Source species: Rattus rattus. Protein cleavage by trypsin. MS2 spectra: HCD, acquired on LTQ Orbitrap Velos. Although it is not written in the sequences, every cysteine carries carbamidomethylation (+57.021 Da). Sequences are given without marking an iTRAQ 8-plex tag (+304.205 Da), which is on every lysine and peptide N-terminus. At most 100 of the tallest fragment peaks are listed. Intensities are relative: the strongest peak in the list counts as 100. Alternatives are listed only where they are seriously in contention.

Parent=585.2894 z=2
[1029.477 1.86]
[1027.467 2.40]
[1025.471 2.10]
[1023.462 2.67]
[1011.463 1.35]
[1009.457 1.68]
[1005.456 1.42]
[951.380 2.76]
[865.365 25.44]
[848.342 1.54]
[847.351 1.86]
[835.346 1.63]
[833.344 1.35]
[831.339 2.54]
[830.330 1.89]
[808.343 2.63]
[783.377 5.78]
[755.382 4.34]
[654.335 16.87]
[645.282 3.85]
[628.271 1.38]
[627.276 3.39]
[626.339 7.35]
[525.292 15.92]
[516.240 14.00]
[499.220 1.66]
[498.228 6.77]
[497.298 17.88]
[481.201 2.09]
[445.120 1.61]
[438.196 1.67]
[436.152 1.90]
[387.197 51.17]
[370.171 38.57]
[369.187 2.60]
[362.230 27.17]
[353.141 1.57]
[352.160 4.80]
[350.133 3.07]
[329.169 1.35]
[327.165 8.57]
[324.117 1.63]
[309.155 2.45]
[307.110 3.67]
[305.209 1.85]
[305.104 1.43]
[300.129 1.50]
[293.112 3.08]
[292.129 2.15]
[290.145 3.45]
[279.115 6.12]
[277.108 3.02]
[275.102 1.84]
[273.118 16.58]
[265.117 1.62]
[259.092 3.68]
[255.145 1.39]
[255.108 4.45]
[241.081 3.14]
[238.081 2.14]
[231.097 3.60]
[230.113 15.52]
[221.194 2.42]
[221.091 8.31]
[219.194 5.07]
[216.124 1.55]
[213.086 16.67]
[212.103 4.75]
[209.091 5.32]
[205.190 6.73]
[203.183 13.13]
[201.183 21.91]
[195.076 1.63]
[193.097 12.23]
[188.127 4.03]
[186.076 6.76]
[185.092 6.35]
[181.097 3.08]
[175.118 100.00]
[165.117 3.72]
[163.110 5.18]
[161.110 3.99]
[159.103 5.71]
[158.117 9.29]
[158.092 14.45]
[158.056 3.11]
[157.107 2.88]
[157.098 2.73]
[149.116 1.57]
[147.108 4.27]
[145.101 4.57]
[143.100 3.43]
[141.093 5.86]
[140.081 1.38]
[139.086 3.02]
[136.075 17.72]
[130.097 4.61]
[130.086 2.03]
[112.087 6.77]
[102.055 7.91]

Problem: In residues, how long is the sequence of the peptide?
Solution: The peptide is 7 residues long.

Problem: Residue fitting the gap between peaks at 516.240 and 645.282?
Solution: A residue mass of 129.043, that of glutamate (E), matches the observed gap of 129.042.

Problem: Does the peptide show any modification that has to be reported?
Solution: None to report.

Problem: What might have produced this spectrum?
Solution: GYEEPDR - 99%

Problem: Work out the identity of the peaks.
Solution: [(102.055, "imm(E)"), (112.087, "imm(R-NH3)"), (136.075, "imm(Y)"), (157.107, "y1-H2O+"), (158.092, "y1-NH3+"), (175.118, "y1+"), (185.092, "int. PD-CO"), (213.086, "int. PD"), (231.097, "int. EE-CO"), (241.081, "int. EE-H2O"), (259.092, "int. EE"), (265.117, "int. YE-CO"), (273.118, "y2-NH3+"), (275.102, "int. YE-H2O"), (290.145, "y2+"), (293.112, "int. YE"), (305.209, "whole tag"), (362.230, "b1+"), (369.187, "y3-H2O+"), (370.171, "y3-NH3+"), (387.197, "y3+"), (497.298, "a2+"), (498.228, "y4-H2O+"), (516.240, "y4+"), (525.292, "b2+"), (626.339, "a3+"), (627.276, "y5-H2O+"), (628.271, "y5-H2O+ isotope"), (645.282, "y5+"), (654.335, "b3+"), (755.382, "a4+"), (783.377, "b4+"), (808.343, "y6+")]

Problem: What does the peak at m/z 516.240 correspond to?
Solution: The peak at m/z 516.240 belongs to y4+, i.e. the last 4 residues (EPDR), charge 1+.

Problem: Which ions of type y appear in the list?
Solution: y1, y2, y3, y4, y5 and y6.

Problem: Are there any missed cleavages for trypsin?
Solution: Count: 0.